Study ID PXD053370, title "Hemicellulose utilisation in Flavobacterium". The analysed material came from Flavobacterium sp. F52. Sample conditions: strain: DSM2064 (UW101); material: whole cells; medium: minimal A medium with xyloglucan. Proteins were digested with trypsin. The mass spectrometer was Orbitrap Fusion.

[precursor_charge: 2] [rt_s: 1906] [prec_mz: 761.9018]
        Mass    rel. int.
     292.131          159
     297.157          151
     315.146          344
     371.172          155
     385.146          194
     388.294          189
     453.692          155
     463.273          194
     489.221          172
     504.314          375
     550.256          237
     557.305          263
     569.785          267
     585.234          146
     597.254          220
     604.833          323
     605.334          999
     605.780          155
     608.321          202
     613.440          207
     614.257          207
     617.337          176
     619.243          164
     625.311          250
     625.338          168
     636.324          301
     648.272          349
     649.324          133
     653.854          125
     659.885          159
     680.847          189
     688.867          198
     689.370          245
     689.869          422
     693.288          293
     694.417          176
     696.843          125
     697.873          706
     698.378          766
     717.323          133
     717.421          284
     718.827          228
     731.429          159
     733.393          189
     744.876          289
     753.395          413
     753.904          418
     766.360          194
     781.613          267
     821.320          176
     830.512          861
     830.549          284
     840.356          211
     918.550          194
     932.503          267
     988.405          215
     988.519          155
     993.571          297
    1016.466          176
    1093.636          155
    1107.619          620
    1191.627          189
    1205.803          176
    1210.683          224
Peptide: GAWTNYIQNSLKK, 99%
Modified residues: none
Monoisotopic mass: 1521.7940 Da
Mass error: -3.2 ppm
Intensity explained: 37%
Bonds covered: 8 of 12
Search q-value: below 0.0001
Residues whose order the peaks leave open: Q8-S10, L11-K13
Fragment assignments:
mz,ion
315.146,b3
388.294,y3
604.833,y10^2
688.867,y11-H2O^2
689.370,y11-NH3^2
693.288,b6
697.873,y11^2
698.378,y11^2+i
717.421,y6
733.393,y12^2
753.395,parent-NH3^2
753.904,parent-NH3^2+i
830.512,y7
993.571,y8
1107.619,y9
1191.627,y10-NH3